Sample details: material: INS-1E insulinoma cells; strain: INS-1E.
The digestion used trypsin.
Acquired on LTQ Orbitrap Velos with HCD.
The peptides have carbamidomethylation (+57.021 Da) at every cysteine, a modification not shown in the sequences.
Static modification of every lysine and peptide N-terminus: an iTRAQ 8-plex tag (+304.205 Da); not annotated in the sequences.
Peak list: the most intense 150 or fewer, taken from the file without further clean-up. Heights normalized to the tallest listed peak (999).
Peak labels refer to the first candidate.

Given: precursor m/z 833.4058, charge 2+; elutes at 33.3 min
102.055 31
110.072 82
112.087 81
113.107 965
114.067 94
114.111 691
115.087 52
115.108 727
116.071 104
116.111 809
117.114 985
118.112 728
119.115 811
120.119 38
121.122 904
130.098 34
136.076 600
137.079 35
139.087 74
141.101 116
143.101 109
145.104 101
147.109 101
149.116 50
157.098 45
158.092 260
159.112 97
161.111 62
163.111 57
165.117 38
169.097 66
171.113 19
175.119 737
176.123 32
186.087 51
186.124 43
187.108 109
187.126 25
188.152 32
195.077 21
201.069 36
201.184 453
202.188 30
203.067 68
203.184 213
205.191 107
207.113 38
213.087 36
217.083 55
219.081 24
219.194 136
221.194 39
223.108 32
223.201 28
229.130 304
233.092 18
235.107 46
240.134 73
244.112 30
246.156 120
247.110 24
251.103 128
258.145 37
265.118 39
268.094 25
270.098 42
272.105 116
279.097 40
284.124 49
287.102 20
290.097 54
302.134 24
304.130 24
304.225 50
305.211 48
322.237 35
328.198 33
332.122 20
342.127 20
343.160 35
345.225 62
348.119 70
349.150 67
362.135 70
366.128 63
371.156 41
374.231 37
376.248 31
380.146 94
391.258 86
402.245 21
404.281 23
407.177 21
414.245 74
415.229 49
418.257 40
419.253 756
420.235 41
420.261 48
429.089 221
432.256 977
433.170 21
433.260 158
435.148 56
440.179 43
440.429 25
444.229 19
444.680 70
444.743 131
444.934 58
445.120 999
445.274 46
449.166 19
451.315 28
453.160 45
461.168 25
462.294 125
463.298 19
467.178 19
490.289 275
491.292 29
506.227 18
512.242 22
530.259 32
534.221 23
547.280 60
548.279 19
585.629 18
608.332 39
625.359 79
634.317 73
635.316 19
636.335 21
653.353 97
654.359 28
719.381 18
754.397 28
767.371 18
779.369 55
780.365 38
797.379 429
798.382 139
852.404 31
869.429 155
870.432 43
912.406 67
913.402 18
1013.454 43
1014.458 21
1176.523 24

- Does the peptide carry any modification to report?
  None.

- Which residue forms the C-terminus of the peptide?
  It is arginine (R).

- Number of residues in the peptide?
  It has 12 residues.

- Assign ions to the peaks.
    117.114 reporter
  432.256 y4
  113.107 reporter
  121.122 reporter
  119.115 reporter
  116.111 reporter
  419.253 b1
  175.119 y1
  118.112 reporter
  115.108 reporter
  114.111 reporter
  136.076 imm. Y
  797.379 y7
  229.130 y2-17
  490.289 b2
  158.092 y1-17
  433.260 y4 isotope
  869.429 b5
  798.382 y7 isotope
  251.103 YS internal
  462.294 a2
  246.156 y2
  187.108 SV internal
  159.112 SV-28 internal
  653.353 b3
  380.146 YTD internal
  391.258 a1
  112.087 imm. R-17
  625.359 a3
  414.245 y4-18
  634.317 y6
  240.134 SVA-18 internal
  348.119 DYS-18 internal
  362.135 YTD-18 internal
  203.067 SD internal
  912.406 y8
  169.097 SV-18 internal
  366.128 DYS internal
  345.225 y3
  547.280 y5
  217.083 TD internal
  779.369 y7-18
  290.097 SDS internal
  415.229 y4-17
  284.124 DSV-18 internal
  420.261 b1 isotope
  305.211 cleaved tag
  235.107 AY internal
  453.160 YSDS internal
  1013.454 y9
  870.432 b5 isotope
  279.097 DY internal
  265.118 YT internal
  780.365 y7-18 isotope
  120.119 reporter
  207.113 AY-28 internal
  258.145 SVA internal
  137.079 imm. Y isotope
  328.198 y3-17
  223.108 YS-28 internal
  176.123 y1 isotope
  530.259 y5-17
  852.404 b5-17
  491.292 b2 isotope
  754.397 b4
  654.359 b3 isotope
  302.134 DSV internal
  1176.523 y10
  247.110 YT-18 internal
  636.335 b3-17
  1014.458 y9 isotope
  467.178 TDYS internal
  463.298 a2 isotope
  635.316 y6 isotope
  548.279 y5 isotope
  171.113 VA internal
  233.092 YS-18 internal
  913.402 y8 isotope

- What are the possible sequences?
  NAYTDYSDSVAR - 99%

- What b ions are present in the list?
  b1, b2, b3, b4 and b5.

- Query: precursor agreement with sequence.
  The expected m/z is 833.4047, making the error +1.3 ppm.